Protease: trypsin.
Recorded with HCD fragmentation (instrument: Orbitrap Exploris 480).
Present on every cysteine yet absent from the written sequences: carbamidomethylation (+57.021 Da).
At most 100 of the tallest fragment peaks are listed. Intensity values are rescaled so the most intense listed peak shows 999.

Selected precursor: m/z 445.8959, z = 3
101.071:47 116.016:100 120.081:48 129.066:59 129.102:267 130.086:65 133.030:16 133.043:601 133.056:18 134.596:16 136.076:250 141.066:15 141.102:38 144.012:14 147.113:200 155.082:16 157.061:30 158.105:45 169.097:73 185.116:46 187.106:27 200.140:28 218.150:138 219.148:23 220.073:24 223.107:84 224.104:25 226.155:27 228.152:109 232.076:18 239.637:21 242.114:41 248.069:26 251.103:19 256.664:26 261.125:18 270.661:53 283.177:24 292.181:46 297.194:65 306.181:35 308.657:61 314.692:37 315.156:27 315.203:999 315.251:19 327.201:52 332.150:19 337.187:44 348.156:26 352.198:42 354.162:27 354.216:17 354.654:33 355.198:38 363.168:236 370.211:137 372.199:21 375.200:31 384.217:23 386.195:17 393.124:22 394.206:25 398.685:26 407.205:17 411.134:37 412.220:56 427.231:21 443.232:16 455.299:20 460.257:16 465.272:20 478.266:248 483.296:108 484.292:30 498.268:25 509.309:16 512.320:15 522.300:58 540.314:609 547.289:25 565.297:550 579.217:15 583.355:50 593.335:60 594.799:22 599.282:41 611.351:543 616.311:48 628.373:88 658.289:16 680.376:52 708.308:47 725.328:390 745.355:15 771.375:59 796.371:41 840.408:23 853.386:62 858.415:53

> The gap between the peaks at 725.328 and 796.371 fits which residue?
The residue matching the gap of 71.043 is alanine (A), residue mass 71.037.

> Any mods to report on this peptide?
No reportable modification.

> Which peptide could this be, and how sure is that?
{"KPGSIGACSYPAK": "99%"}

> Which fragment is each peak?
int. GA-CO at 101.07, int. GA at 129.07, y(1)-H2O at 129.10, y(1)-NH3 at 130.09, Imm-C(cam) at 133.04, Imm-Y at 136.08, int. PA-CO at 141.10, y(1) at 147.11, int. PG at 155.08, y(3)++ at 158.11, int. PA at 169.10, y(2)-H2O at 200.14, y(2) at 218.15, int. CS-CO at 220.07, int. SY-CO at 223.11, int. PGS-H2O at 224.10, b(2) at 226.16, int. AC at 232.08, y(4)++ at 239.64, int. PGS at 242.11, int. CS at 248.07, int. SY at 251.10, int. YP at 261.13, b(6)++ at 270.66, b(3) at 283.18, y(3)-H2O at 297.19, b(7)++ at 306.18, y(3) at 315.20, int. SYP at 348.16, b(4)-H2O at 352.20, y(6)-H2O++ at 354.16, y(6)-NH3++ at 354.65, int. PGSI at 355.20, y(6)++ at 363.17, b(4) at 370.21, b(8)++ at 386.20, int. CSY-H2O at 393.12, y(7)++ at 398.69, int. CSY at 411.13, int. PGSIG at 412.22, a(5) at 455.30, y(4)-H2O at 460.26, y(4) at 478.27, b(5) at 483.30, a(6) at 512.32, b(6)-H2O at 522.30, b(6) at 540.31, y(5)-H2O at 547.29, y(5) at 565.30, a(7) at 583.36, b(7)-H2O at 593.34, b(7) at 611.35, y(6)-NH3 at 708.31, y(6) at 725.33, b(8) at 771.38, y(7) at 796.37, b(9)-H2O at 840.41, y(8) at 853.39, b(9) at 858.42

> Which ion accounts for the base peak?
m/z 315.203 is assigned as y(3), that is, the last 3 residues (PAK), charge 1+.

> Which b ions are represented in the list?
b2, b3, b4, b5, b6, b7, b8 and b9.

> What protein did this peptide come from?
Large ribosomal subunit protein uL3 (rplC, Q8A476, Bacteroides thetaiotaomicron), residues 142 to 154; the same sequence is also encoded elsewhere (other genes: 3).

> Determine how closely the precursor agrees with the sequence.
Taking 445.8957 as the calculated m/z, the error equals +0.4 ppm.